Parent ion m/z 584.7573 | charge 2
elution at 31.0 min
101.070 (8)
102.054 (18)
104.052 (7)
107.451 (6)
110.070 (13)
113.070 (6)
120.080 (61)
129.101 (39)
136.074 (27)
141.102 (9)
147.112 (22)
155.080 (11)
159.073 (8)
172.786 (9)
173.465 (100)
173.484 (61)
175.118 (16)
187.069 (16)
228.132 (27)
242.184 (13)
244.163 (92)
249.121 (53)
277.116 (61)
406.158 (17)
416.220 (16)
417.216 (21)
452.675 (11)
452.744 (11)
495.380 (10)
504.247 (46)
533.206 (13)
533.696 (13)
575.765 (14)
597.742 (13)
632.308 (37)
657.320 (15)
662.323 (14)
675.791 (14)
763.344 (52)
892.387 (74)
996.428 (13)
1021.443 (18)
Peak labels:
y1	175.118
y4	417.216
y5	504.247
y6	632.308
y7	763.344
y8	892.387
b2	277.116
b3	406.158
a2	249.121
imm Q	101.070
imm E	102.054
imm M	104.052
imm F	120.080
Peptide call: FEEMQSNAGR (confidence 99%)
Elemental formula: C47H73N15O18S; Mass error: +1.9 ppm; Explained intensity: 43%; Bond coverage: 6 of 9; Precursor neutral mass: 1167.500 Da

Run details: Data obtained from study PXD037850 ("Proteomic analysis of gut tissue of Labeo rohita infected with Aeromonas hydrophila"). The sample material stems from Labeo rohita. The sample: material: intestine tissue; treatment: vehicle (PBS injection); time: 48 hours post infection. The protein sample was treated with trypsin for digestion. Measured on Orbitrap Fusion (HCD).